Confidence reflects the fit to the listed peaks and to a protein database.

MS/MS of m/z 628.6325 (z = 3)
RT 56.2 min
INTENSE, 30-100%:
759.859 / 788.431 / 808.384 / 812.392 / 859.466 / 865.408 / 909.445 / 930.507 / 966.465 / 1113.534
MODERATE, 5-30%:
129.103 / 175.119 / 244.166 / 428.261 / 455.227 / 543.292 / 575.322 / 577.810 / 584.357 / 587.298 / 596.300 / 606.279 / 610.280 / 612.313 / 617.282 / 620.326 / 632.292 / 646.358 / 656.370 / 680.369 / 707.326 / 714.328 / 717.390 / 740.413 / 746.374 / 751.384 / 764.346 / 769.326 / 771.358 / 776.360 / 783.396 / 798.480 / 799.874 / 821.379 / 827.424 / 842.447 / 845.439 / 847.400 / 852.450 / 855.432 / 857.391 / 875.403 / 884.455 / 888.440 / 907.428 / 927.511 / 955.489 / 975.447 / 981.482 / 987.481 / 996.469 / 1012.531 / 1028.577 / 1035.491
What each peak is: 175.119 [y1]; 428.261 [y4]; 543.292 [y5]; 812.392 [y8]; 909.445 [y9]; 455.227 [y9^2]; 966.465 [y10]; 1113.534 [y11]; 759.859 [y15^2]; 808.384 [y16^2]; 865.408 [y18^2]; 771.358 [b9]; 975.447 [b11]; 617.282 [y12-17^2]; 799.874 [y16-17^2]
Leading candidate: GPGGPPGNHFGPPGDDVGPR
Conf.: 99%
Could also be: none
PTMs: none | Monoisotopic mass: 1882.8711 Da | Explained intensity: 42% | Cleavages seen: 10 of 19 | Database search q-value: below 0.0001 | Source protein: U1 small nuclear ribonucleoprotein, putative (BN1205_107850, B6KRC7) | Protein positions: 185-204 | Organism: Toxoplasma gondii | Order not shown by the fragments: G1-P2, P6-H9, P13-D15, V17-P19

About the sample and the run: Species listed for the study: Homo sapiens and Toxoplasma gondii RH. Conditions of this sample: strain: RH AP2XII-1 mAID / AP2XI-2 mAID; material: infected human foreskin fibroblast cells; genotype: AP2XII-1 and AP2XI-2 conditional double knockdown (auxin-inducible degron); treatment: indole-3-acetic acid (AP2 depletion); time: 48 h; medium: DMEM with 10% fetal bovine serum. The protease here was trypsin. Instrument: Q Exactive HF.